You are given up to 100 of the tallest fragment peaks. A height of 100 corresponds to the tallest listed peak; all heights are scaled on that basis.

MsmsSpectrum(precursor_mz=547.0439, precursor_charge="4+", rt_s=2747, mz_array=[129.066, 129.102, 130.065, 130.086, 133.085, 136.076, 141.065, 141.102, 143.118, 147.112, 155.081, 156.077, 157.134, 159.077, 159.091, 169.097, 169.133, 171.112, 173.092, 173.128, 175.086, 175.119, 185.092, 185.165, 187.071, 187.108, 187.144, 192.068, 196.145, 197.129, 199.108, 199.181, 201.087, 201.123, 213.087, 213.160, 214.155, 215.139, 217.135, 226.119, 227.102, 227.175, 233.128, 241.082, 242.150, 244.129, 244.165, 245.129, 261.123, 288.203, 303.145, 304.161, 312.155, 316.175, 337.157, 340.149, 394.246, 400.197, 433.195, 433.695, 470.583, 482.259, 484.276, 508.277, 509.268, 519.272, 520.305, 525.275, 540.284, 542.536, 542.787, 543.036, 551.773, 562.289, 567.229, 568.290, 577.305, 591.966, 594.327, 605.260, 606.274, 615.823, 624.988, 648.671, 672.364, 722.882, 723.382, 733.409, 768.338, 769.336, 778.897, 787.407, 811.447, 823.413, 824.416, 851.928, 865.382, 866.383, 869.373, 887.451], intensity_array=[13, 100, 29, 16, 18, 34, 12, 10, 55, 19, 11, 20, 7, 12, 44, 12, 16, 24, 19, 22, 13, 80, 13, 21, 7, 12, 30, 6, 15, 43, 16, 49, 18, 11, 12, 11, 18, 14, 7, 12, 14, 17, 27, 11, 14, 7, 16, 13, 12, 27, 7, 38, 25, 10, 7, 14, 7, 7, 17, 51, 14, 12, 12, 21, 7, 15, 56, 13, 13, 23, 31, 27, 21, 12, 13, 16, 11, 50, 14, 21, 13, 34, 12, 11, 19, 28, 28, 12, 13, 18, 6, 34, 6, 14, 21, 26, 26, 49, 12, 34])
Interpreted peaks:
175.119,y1
316.175,y4^2
551.773,y8^2
615.823,y9^2
672.364,y10^2
722.882,y11^2
482.259,y11^3
787.407,y12^2
525.275,y12^3
851.928,y13^2
568.290,y13^3
887.451,y14^2
591.966,y14^3
624.988,y15^3
648.671,y16^3
242.150,b2
778.897,y12-NH3^2
394.246,b4-H2O
594.327,b6-H2O
824.416,b8-H2O
214.155,a2
542.536,prec-H2O^4
542.787,prec-NH3^4
136.076,imm. Y
543.036,prec-NH3^4 13C
723.382,y11^2 13C
Candidates: {"QLAVAQ(deam)Q(deam)TLKNELDRYHR": 0.90}
Calculated mass: 2184.1287 Da; Mass error: +8.1 ppm; Backbone bonds with an ion: 11 of 17; Protein match: Filensin (BFSP1, Q12934)

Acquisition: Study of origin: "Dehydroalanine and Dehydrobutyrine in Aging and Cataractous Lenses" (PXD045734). The analysed material came from Homo sapiens. Recorded for this sample: material: lens fiber cells; extract: urea-insoluble fraction; lens region: cortex. The sample was digested using trypsin. Fragmentation: HCD; instrument: Q Exactive.